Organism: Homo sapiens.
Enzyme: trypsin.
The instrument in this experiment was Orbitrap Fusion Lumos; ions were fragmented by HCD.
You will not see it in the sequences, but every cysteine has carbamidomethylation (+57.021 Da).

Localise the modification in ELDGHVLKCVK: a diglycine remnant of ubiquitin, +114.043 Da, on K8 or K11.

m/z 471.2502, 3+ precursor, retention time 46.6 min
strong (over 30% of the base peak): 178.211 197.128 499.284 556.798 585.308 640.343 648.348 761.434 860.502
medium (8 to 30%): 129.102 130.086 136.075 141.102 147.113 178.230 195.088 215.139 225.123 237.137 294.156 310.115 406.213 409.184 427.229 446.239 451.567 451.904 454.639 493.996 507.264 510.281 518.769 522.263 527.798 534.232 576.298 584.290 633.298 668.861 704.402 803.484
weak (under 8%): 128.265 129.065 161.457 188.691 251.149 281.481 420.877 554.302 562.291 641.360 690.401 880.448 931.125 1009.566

Fits K8, not K11: y1 at 147.113 and y3 at 406.213. Result: site K8, ELDGHVLK(gg)CVK.

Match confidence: firm
Assignments:
129.102 → y1-H2O
130.086 → y1-NH3
147.113 → y1
215.139 → a2
225.123 → b2-H2O
294.156 → GHV internal
310.115 → DGH internal
406.213 → y3
409.184 → DGHV internal
499.284 → y7^2
527.798 → y8^2
534.232 → b5-H2O
576.298 → y9-H2O^2
585.308 → y9^2
633.298 → b6-H2O
648.348 → y4
761.434 → y5
860.502 → y6